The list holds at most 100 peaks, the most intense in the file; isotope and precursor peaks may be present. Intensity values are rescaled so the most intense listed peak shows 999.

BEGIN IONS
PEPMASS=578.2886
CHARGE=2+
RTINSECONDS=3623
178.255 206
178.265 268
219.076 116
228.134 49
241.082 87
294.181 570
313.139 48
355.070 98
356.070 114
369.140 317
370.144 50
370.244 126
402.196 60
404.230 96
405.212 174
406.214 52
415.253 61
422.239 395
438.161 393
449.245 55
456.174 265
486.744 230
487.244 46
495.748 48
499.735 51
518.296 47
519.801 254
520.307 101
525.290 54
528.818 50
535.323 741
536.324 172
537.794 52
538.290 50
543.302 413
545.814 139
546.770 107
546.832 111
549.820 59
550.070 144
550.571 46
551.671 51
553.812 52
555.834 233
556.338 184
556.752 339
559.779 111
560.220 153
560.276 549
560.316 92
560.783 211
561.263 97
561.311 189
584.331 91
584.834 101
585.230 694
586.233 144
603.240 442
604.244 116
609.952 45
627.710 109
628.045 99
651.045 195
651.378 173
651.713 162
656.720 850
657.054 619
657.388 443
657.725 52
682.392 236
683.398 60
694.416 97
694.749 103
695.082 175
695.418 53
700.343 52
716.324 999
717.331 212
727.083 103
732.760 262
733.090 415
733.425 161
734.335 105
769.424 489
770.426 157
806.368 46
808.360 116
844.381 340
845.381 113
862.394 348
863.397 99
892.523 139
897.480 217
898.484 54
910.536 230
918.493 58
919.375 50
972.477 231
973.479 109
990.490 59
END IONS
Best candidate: EEQSFLQKF
How sure: 99%
Next best: n/a
Chemical formula: C53H78N12O17; Precursor error: +1.6 ppm; Share of listed intensity explained: 41%; Cleavages seen: 7 of 8; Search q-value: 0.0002; Protein: Period circadian protein homolog 2 (PER2, O15055); Taxon: Homo sapiens; Order not shown by the fragments: none
Labelled peaks: 241.082: b2-H2O; 294.181: y2; 369.140: b3-H2O; 370.144: b3-H2O+i; 370.244: int(LQK); 404.230: y3-H2O; 405.212: y3-NH3; 406.214: y3-NH3+i; 422.239: y3; 449.245: y7(2+); 456.174: b4-H2O; 486.744: b8-H2O(2+); 487.244: b8-H2O(2+)+i; 495.748: b8(2+); 518.296: y4-NH3; 535.323: y4; 536.324: y4+i; 603.240: b5-H2O; 604.244: b5-H2O+i; 682.392: y5; 683.398: y5+i; 716.324: b6-H2O; 717.331: b6-H2O+i; 734.335: b6; 769.424: y6; 770.426: y6+i; 844.381: b7-H2O; 845.381: b7-H2O+i; 862.394: b7; 863.397: b7+i; 897.480: y7; 898.484: y7+i; 972.477: b8-H2O; 973.479: b8-H2O+i; 990.490: b8

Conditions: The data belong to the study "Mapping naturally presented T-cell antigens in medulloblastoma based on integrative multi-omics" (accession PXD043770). The sample under study is from Homo sapiens. Experimental condition: material: brain tumor tissue; clinical group: medulloblastoma; extract: HLA class I immunoprecipitation (W6/32). Protease: none. Instrument and fragmentation method: Orbitrap Fusion Lumos, CID.